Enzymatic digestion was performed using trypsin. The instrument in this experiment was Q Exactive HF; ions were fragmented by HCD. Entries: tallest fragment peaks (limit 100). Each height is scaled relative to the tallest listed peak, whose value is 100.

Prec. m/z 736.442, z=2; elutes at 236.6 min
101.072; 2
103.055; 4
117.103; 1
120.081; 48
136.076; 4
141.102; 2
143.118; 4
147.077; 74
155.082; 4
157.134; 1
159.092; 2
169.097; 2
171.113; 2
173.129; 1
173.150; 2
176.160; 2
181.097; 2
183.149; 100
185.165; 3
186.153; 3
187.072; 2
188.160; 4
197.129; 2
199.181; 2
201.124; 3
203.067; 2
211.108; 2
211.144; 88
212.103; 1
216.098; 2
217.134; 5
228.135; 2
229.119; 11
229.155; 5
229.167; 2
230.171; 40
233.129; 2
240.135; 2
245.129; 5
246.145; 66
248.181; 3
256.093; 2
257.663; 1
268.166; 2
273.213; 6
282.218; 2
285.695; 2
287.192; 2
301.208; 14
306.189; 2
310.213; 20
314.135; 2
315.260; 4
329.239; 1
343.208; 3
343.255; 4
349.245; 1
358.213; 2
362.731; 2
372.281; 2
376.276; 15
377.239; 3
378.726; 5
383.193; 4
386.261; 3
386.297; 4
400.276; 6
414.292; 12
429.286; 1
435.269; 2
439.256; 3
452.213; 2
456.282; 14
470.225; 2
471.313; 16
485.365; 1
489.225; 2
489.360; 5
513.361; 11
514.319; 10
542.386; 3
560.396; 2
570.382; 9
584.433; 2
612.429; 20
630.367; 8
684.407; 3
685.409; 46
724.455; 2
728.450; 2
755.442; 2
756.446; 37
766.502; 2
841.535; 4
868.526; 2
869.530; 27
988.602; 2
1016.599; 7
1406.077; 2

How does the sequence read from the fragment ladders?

In neutral form, the 2+ precursor at m/z 736.442 has a mass of 1470.869 Da.

From a start of water plus a proton (19.018), the y ions read from the C-terminal end:
y1 147.077: +128.059 = Q
y2 246.145: +99.068 = V
y4 456.282: +210.137 = a mass that would fit L/I + P
Intact peptide (MH+) less the final y ion: 1015.59 = a gap, not read here

Series: b; read from: N-terminus; start: a proton (1.007):
b1 301.208: +300.201 = A with the terminal +229.16
b2 414.292: +113.084 = L/I
b3 471.313: +57.021 = G
b4 570.382: +99.069 = V
b5 685.409: +115.027 = D
b6 756.446: +71.037 = A
b7 869.530: +113.084 = L/I
b8 1016.599: +147.069 = F

Result: [+229.1629]-ALGVDALF<210.137>VQ, incomplete where a mass is shown. Each L may be isoleucine.

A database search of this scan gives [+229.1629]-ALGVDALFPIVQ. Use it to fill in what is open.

PI accounts for the 210.137 gap (calc. 210.137).
Calculated mass 1470.865 Da; observed 1470.869 Da.

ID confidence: 0.99
Marked peaks:
imm. Q: 101.072
imm. F: 120.081
internal-LG-CO: 143.118
y1: 147.077
internal-LG: 171.113
internal-PI-CO: 183.149
internal-DA: 187.072
internal-PI: 211.144
internal-FP-CO: 217.134
y2-H2O: 228.135
y2-NH3: 229.119
intact tag: 230.171
internal-FP: 245.129
y2: 246.145
a1: 273.213
b1: 301.208
internal-PIV: 310.213
internal-LFP: 358.213
a2: 386.297
b2: 414.292
y4-NH3: 439.256
y4: 456.282
b3: 471.313
a4: 542.386
b4: 570.382
b5: 685.409
a6: 728.450
b6: 756.446
a7: 841.535
b7: 869.530
a8: 988.602
b8: 1016.599